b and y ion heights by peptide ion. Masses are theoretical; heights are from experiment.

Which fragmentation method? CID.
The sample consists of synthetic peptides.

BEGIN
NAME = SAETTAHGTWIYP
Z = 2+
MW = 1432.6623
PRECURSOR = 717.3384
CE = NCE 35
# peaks
659.807,100 "b12(2+)"
1155.543,90 "b11"
1318.606,44 "b12"
279.134,27 "y2"
578.275,20 "b11(2+)"
578.297,20 "y4"
1042.459,11 "b10"
856.380,7 "b9"
638.304,3 "y11(2+)"
873.425,2 "y7"
392.218,2 "y3"
944.462,2 "y8"
573.783,2 "y10(2+)"
1045.510,1 "y9"
1146.558,1 "y10"
288.119,1 "b3"
561.251,1 "b6"
523.259,1 "y9(2+)"
736.366,1 "y6"
490.214,1 "b5"
389.167,1 "b4"
755.332,1 "b8"
521.733,1 "b10(2+)"
437.216,1 "y7(2+)"
378.170,1 "b8(2+)"
1275.600,1 "y11"
END

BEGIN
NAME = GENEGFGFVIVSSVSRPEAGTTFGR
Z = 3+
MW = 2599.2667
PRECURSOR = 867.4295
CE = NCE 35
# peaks
984.021,100 "y19(2+)"
881.976,30 "y17(2+)"
832.442,24 "y16(2+)"
955.510,19 "y18(2+)"
726.365,16 "y14(2+)"
775.900,16 "y15(2+)"
833.415,9 "b16(2+)"
935.458,8 "y9"
682.849,7 "y13(2+)"
634.247,5 "b6"
589.799,4 "y11(2+)"
546.283,4 "y10(2+)"
838.337,3 "b8"
838.405,3 "y8"
430.157,3 "b4"
937.405,3 "b9"
1149.557,3 "b11"
1050.489,2 "b10"
639.333,2 "y12(2+)"
581.304,2 "y5"
301.114,2 "b3"
1236.589,2 "b12"
709.363,1 "y7"
487.178,1 "b5"
1509.722,1 "b15"
638.326,1 "y6"
691.268,1 "b7"
946.463,1 "b18(2+)"
981.981,1 "b19(2+)"
468.233,1 "y9(2+)"
1422.690,1 "b14"
480.257,1 "y4"
1323.622,1 "b13"
1178.591,1 "y11"
1061.016,1 "b21(2+)"
1185.074,1 "b23(2+)"
1277.660,1 "y12"
1091.559,1 "y10"
355.185,1 "y7(2+)"
1665.823,1 "b16"
379.209,1 "y3"
319.666,1 "y6(2+)"
419.706,1 "y8(2+)"
1663.876,1 "y16"
END

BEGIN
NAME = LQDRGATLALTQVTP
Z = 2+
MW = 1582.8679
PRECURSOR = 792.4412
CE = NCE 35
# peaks
734.910,100 "b14(2+)"
684.386,27 "b13(2+)"
1367.764,10 "b13"
634.852,8 "b12(2+)"
1039.589,8 "b10"
855.468,6 "b8"
926.505,6 "b9"
1140.637,4 "b11"
1268.696,3 "b12"
614.356,3 "y12(2+)"
729.414,2 "y7"
742.384,2 "b7"
658.377,2 "y6"
641.337,2 "b6"
545.293,1 "y5"
1468.812,1 "b14"
570.299,1 "b5"
513.278,1 "b4"
943.546,1 "y9"
444.245,1 "y4"
671.870,1 "y13(2+)"
842.498,1 "y8"
520.298,1 "b10(2+)"
1342.733,1 "y13"
1227.706,1 "y12"
242.150,1 "b2"
316.187,1 "y3"
357.177,1 "b3"
1071.604,1 "y11"
1014.583,1 "y10"
1470.791,1 "y14"
END

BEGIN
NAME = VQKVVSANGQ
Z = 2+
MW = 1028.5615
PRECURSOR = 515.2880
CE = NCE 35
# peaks
554.366,100 "b5"
476.210,86 "y5"
802.442,41 "y8"
455.298,20 "b4"
712.435,20 "b7"
228.134,19 "b2"
575.278,15 "y6"
674.347,15 "y7"
641.398,14 "b6"
826.478,13 "b8"
883.500,12 "b9"
318.141,10 "y3"
356.229,8 "b3"
465.754,8 "y9(2+)"
204.098,7 "y2"
442.253,7 "b9(2+)"
389.178,6 "y4"
930.500,4 "y9"
147.076,2 "y1"
401.725,1 "y8(2+)"
321.203,1 "b6(2+)"
END

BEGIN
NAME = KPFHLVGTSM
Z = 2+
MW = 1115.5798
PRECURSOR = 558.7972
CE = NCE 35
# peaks
484.272,100 "b9(2+)"
722.435,79 "b6"
237.090,42 "y2"
967.536,41 "b9"
494.228,38 "y5"
880.504,35 "b8"
623.366,32 "b5"
440.756,24 "b8(2+)"
510.282,21 "b4"
744.371,20 "y7"
891.439,16 "y8"
607.312,15 "y6"
988.492,13 "y9"
226.155,12 "b2"
395.159,12 "y4"
779.456,9 "b7"
373.223,8 "b3"
338.138,7 "y3"
361.721,5 "b6(2+)"
390.232,4 "b7(2+)"
312.187,3 "b5(2+)"
446.223,2 "y8(2+)"
END

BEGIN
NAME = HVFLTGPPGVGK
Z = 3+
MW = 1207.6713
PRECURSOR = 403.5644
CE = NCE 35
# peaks
457.277,100 "y5"
554.330,98 "y6"
277.668,92 "y6(2+)"
306.179,76 "y7(2+)"
611.351,66 "y7"
356.703,62 "y8(2+)"
497.287,54 "b4"
299.671,50 "b5(2+)"
655.356,43 "b6"
598.335,37 "b5"
376.708,20 "b7(2+)"
360.224,12 "y4"
249.147,12 "b4(2+)"
384.203,11 "b3"
328.182,10 "b6(2+)"
531.790,7 "b11(2+)"
204.134,7 "y2"
425.235,6 "b8(2+)"
712.399,5 "y8"
303.203,4 "y3"
147.113,4 "y1"
536.313,3 "y11(2+)"
229.142,3 "y5(2+)"
237.135,2 "b2"
486.779,1 "y10(2+)"
906.483,1 "b9"
152.105,1 "y3(2+)"
119.071,1 "b2(2+)"
END

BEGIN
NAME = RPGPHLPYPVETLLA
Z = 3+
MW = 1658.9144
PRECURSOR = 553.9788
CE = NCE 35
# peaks
729.399,100 "b13(2+)"
785.941,13 "b14(2+)"
672.857,9 "b12(2+)"
203.139,4 "y2"
622.333,3 "b11(2+)"
459.751,2 "b8(2+)"
742.435,1 "y7"
417.271,1 "y4"
316.223,1 "y3"
329.693,1 "b6(2+)"
546.313,1 "y5"
545.294,1 "b5"
508.277,1 "b9(2+)"
658.378,1 "b6"
254.161,1 "b2"
557.811,1 "b10(2+)"
703.888,1 "y13(2+)"
675.377,1 "y12(2+)"
918.494,1 "b8"
755.431,1 "b7"
1002.551,1 "y9"
645.382,1 "y6"
1243.658,1 "b11"
408.235,1 "b4"
END

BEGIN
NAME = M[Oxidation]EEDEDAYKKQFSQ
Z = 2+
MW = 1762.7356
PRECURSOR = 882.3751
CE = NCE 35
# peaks
765.224,100 "b6"
765.425,100 "y6"
765.824,100 "b12(2+)"
999.325,82 "b8"
999.526,82 "y8"
637.330,44 "y5"
744.336,43 "y12(2+)"
1243.595,37 "y10"
809.341,31 "b13(2+)"
836.261,30 "b7"
928.489,27 "y7"
521.155,26 "b4"
1114.553,26 "y9"
1255.515,24 "b10"
692.290,19 "b11(2+)"
406.128,18 "b3"
1358.622,16 "y11"
679.815,14 "y11(2+)"
622.301,14 "y10(2+)"
650.197,11 "b5"
1383.573,10 "b11"
808.857,7 "y13(2+)"
277.085,7 "b2"
381.177,7 "y3"
1127.420,6 "b9"
509.235,5 "y4"
1487.665,5 "y12"
628.261,4 "b10(2+)"
1530.642,2 "b12"
500.267,2 "y8(2+)"
564.214,2 "b9(2+)"
557.780,1 "y9(2+)"
1616.708,1 "y13"
1617.674,1 "b13"
464.748,1 "y7(2+)"
END

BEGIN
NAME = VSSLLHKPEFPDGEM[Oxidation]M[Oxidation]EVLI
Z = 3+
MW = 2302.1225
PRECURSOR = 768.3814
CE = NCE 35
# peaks
980.445,100 "b17(2+)"
245.186,19 "y2"
842.406,14 "b15(2+)"
675.856,13 "b12(2+)"
569.816,10 "b10(2+)"
915.924,7 "b16(2+)"
1059.018,5 "y18(2+)"
953.432,3 "y8"
1165.512,2 "y10"
637.367,2 "b6"
496.282,2 "b9(2+)"
704.367,2 "b13(2+)"
1102.534,1 "y19(2+)"
620.332,1 "y5"
344.254,1 "y3"
1068.459,1 "y9"
1350.705,1 "b12"
1138.625,1 "b10"
473.297,1 "y4"
902.418,1 "y15(2+)"
618.343,1 "b11(2+)"
991.557,1 "b9"
958.960,1 "y16(2+)"
1312.580,1 "y11"
500.308,1 "b5"
1536.769,1 "b14"
383.235,1 "b7(2+)"
387.224,1 "b4"
274.140,1 "b3"
1407.727,1 "b13"
1666.770,1 "y14"
1441.623,1 "y12"
END

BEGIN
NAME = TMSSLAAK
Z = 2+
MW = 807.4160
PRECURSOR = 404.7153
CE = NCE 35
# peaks
576.335,100 "y6"
233.095,23 "b2"
662.318,12 "b7"
489.303,9 "y5"
320.127,8 "b3"
147.113,6 "y1"
354.191,4 "y7(2+)"
289.187,3 "y3"
218.150,2 "y2"
707.376,2 "y7"
520.244,2 "b5"
245.155,1 "y5(2+)"
591.281,1 "b6"
407.159,1 "b4"
END

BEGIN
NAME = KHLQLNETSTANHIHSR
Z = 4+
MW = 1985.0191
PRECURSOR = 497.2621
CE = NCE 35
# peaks
511.760,100 "y9(2+)"
562.284,90 "y10(2+)"
512.294,86 "y4"
468.244,58 "y8(2+)"
626.805,51 "y11(2+)"
683.827,50 "y12(2+)"
482.764,46 "b8(2+)"
620.388,45 "b5"
399.210,42 "y3"
417.720,34 "y7(2+)"
418.206,34 "y11(3+)"
432.240,34 "b7(2+)"
456.220,27 "y12(3+)"
379.245,23 "b3"
536.601,22 "y14(3+)"
619.982,21 "y16(3+)"
740.369,19 "y13(2+)"
574.296,15 "y15(3+)"
367.719,15 "b6(2+)"
737.873,14 "b13(2+)"
310.698,13 "b5(2+)"
649.353,12 "y5"
507.304,12 "b4"
526.280,11 "b9(2+)"
604.643,11 "b16(3+)"
382.202,10 "y6(2+)"
325.180,10 "y5(2+)"
576.804,9 "b10(2+)"
288.496,9 "b7(3+)"
669.344,9 "b12(2+)"
266.161,8 "b2"
612.323,8 "b11(2+)"
262.151,8 "y2"
375.192,8 "y10(3+)"
734.431,7 "b6"
863.473,7 "b7"
351.189,6 "b9(3+)"
341.509,6 "y9(3+)"
175.119,5 "y1"
408.551,5 "b11(3+)"
245.482,4 "b6(3+)"
763.396,3 "y6"
834.433,3 "y7"
446.565,3 "b12(3+)"
256.651,3 "y4(2+)"
804.398,3 "y14(2+)"
254.156,2 "b4(2+)"
794.416,2 "b14(2+)"
322.179,2 "b8(3+)"
255.137,2 "y6(3+)"
200.109,2 "y3(2+)"
964.521,1 "b8"
171.436,1 "y4(3+)"
492.251,1 "b13(3+)"
860.940,1 "y15(2+)"
217.122,1 "y5(3+)"
207.467,1 "b5(3+)"
935.481,1 "y8"
190.126,1 "b3(2+)"
1051.553,1 "b9"
906.461,1 "b16(2+)"
929.469,1 "y16(2+)"
1022.513,1 "y9"
169.773,1 "b4(3+)"
1123.560,1 "y10"
1152.601,1 "b10"
493.915,1 "y13(3+)"
1337.681,1 "b12"
1252.603,1 "y11"
END

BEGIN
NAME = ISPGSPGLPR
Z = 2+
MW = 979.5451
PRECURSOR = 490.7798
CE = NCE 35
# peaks
390.722,100 "y8(2+)"
780.436,6 "y8"
539.282,3 "b6"
539.330,3 "y5"
434.238,3 "y9(2+)"
442.230,2 "b5"
442.277,2 "y4"
201.123,2 "b2"
272.172,1 "y2"
683.383,1 "y7"
709.388,1 "b8"
626.362,1 "y6"
355.198,1 "b4"
867.468,1 "y9"
385.256,1 "y3"
175.119,1 "y1"
313.685,1 "y6(2+)"
298.176,1 "b3"
806.441,1 "b9"
270.169,1 "y5(2+)"
596.304,1 "b7"
342.195,1 "y7(2+)"
END

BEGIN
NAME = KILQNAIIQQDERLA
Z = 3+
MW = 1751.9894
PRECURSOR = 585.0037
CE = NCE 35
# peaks
775.936,100 "b13(2+)"
832.478,53 "b14(2+)"
781.493,48 "b7"
731.368,39 "y6"
603.310,32 "y5"
447.792,28 "b8(2+)"
486.759,25 "y8(2+)"
894.577,24 "b8"
859.427,24 "y7"
511.821,24 "b9(2+)"
575.851,23 "b10(2+)"
430.217,18 "y7(2+)"
668.409,17 "b6"
391.250,12 "b7(2+)"
633.364,12 "b11(2+)"
488.283,12 "y4"
697.886,11 "b12(2+)"
483.329,9 "b4"
972.511,8 "y8"
242.168,8 "b4(2+)"
242.186,8 "b2"
366.188,6 "y6(2+)"
359.240,5 "y3"
334.708,5 "b6(2+)"
1022.636,5 "b9"
355.270,5 "b3"
203.139,5 "y2"
635.841,4 "y11(2+)"
699.870,3 "y12(2+)"
543.301,3 "y9(2+)"
597.372,2 "b5"
756.412,1 "y13(2+)"
812.954,1 "y14(2+)"
299.190,1 "b5(2+)"
578.820,1 "y10(2+)"
1085.595,1 "y9"
302.158,1 "y5(2+)"
180.124,1 "y3(2+)"
1156.632,1 "y10"
178.139,1 "b3(2+)"
1270.675,1 "y11"
END